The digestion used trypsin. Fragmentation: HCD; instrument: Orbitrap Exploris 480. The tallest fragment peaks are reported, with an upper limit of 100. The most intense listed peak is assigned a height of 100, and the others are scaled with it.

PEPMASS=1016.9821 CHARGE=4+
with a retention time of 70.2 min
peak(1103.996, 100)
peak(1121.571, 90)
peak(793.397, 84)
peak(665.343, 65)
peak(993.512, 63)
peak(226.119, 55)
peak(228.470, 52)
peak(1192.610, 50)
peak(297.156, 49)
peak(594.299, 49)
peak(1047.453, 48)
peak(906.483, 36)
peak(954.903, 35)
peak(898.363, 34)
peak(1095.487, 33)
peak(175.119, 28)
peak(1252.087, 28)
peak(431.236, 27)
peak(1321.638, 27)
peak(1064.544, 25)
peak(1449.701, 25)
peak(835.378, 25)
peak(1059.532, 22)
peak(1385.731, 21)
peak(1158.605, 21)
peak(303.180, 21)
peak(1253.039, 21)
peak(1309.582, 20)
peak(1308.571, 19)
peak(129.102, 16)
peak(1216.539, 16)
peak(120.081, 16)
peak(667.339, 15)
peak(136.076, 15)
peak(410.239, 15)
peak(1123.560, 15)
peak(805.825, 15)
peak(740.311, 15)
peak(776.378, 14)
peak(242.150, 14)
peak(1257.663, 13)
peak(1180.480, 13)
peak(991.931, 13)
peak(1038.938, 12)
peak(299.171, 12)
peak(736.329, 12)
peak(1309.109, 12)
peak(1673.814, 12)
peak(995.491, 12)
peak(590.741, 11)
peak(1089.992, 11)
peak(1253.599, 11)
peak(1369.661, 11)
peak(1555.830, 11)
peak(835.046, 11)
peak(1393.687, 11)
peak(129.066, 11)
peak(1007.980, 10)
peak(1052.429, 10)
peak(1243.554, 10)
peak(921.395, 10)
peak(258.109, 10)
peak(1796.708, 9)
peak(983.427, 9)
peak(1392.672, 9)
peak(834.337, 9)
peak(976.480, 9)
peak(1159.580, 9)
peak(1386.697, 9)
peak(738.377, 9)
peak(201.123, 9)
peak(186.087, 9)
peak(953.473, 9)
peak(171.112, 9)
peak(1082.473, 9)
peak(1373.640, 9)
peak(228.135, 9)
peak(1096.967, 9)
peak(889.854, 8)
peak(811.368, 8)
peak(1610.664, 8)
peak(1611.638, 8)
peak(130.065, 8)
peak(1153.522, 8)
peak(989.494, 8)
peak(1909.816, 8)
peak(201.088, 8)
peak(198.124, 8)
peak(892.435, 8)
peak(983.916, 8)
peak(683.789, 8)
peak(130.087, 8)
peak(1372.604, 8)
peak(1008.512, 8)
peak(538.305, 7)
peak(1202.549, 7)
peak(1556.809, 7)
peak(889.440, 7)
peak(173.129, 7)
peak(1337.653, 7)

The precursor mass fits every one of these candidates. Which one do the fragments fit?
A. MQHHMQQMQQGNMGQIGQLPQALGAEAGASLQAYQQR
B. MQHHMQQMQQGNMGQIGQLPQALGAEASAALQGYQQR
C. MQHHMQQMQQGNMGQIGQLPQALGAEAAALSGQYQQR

A, MQHHMQQMQQGNMGQIGQLPQALGAEAGASLQAYQQR. Matched b and y ions per candidate: 32 for A, 27 for B and 27 for C.

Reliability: 0.99
Marked peaks: 129.066 (internal-GA); 136.076 (imm Y); 171.112 (internal-IG); 173.129 (internal-SL-CO); 175.119 (y1); 186.087 (internal-QG); 198.124 (internal-PQ-CO); 201.088 (internal-AE); 201.123 (internal-SL); 226.119 (internal-PQ); 242.150 (internal-QI); 258.109 (internal-GAE); 297.156 (internal-PQA); 299.171 (internal-GQI); 303.180 (y2); 410.239 (internal-LPQA); 431.236 (y3); 590.741 (b9^2+); 594.299 (y4); 665.343 (y5); 736.329 (b19^3+); 740.311 (b12^2+); 776.378 (y6-NH3); 793.397 (y6); 805.825 (b13^2+); 811.368 (b21^3+); 834.337 (b14^2+); 835.046 (b22^3+); 835.378 (b22^3+ iso1); 889.440 (y7-NH3); 889.854 (b15-NH3^2+); 898.363 (b15^2+); 906.483 (y7); 921.395 (b7); 954.903 (b16^2+); 976.480 (y8-NH3); 983.427 (b17^2+); 993.512 (y8); 1038.938 (b18-NH3^2+); 1047.453 (b18^2+); 1052.429 (b8); 1064.544 (y9); 1095.487 (b19-NH3^2+); 1103.996 (b19^2+); 1121.571 (y10); 1180.480 (b9); 1192.610 (y11); 1216.539 (b21^2+); 1243.554 (b22-NH3^2+); 1252.087 (b22^2+); 1321.638 (y12); 1392.672 (y13); 1393.687 (y13 iso1); 1449.701 (y14); 1610.664 (b13)